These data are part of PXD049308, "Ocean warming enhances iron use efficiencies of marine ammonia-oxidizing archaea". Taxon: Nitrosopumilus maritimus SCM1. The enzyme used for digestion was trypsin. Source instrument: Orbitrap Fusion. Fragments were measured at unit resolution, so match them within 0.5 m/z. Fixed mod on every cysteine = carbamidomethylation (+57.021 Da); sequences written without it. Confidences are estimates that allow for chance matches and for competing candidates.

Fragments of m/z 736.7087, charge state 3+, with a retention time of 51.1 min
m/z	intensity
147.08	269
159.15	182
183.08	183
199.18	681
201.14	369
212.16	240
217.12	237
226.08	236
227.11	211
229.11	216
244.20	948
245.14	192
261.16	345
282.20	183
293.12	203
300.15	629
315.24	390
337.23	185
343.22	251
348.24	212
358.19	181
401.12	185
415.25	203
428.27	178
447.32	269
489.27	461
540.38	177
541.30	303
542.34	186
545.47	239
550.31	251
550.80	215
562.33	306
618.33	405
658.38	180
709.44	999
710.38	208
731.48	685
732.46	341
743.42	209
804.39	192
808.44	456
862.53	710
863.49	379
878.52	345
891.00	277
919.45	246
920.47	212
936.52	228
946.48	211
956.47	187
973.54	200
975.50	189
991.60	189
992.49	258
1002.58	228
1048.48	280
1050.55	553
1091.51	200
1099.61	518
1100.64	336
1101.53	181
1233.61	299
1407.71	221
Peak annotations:
  147.08 y1
  159.15 W immonium
  199.18 a2
  226.08 y2-H2O
  244.20 y2
  541.30 b5
  550.31 y9++
  658.38 y5
  946.48 b8
  991.60 y16++
  1002.58 y8
  1048.48 y17++
  1091.51 b9-H2O
  1099.61 y9
  1100.64 y9 isotope
Match: LINEAIYEYPNMVDWIPK - 0.99
Modifications: none
Precursor error: +3.2 ppm
Intensity explained: 26%
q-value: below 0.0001
Species: Nitrosopumilus maritimus
Precursor neutral mass: 2207.104 Da